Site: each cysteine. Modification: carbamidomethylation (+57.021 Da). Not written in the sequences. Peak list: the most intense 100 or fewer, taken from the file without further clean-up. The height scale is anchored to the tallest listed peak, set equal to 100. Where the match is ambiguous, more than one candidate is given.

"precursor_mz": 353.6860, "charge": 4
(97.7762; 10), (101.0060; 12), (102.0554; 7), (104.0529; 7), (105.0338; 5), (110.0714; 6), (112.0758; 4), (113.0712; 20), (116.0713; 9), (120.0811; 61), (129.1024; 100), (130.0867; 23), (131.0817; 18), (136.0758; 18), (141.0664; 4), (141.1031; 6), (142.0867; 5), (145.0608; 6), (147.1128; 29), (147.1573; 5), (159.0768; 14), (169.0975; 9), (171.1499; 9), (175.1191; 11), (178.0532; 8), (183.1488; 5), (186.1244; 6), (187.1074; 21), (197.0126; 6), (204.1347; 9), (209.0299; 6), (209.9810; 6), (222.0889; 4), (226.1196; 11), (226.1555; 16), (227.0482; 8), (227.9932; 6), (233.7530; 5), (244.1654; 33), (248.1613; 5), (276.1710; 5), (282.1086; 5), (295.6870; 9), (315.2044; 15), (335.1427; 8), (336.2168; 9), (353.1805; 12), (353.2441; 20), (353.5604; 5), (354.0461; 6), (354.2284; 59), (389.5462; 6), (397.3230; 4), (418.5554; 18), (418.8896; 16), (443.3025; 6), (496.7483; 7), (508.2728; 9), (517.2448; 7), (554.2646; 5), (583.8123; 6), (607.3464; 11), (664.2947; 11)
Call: GTSGDKFEFKAPK
Posterior probability: 0.99
Alternative assignments: none found
Chemical formula: C64H98N16O20; Calculated mass: 1410.7143 Da; Precursor error: +0.4 ppm; Residues whose order the peaks leave open: G1-T2, G4-E8
Peak assignments: 147.11 y1; 244.17 y2; 315.20 y3; 443.30 y4; 295.69 y5++; 583.81 y10++; 389.55 y10+++; 418.56 y11+++; 159.08 b2; 129.10 y1-H2O; 130.09 y1-NH3; 226.16 y2-H2O; 141.07 b2-H2O; 131.08 a2; 102.06 immonium E; 120.08 immonium F; 418.89 y11+++ isotope

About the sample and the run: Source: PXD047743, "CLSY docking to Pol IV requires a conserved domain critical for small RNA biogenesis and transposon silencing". Sample: Arabidopsis thaliana. Recorded for this sample: material: flowers, immunoprecipitated. Protease: trypsin. Spectrometer: Q Exactive.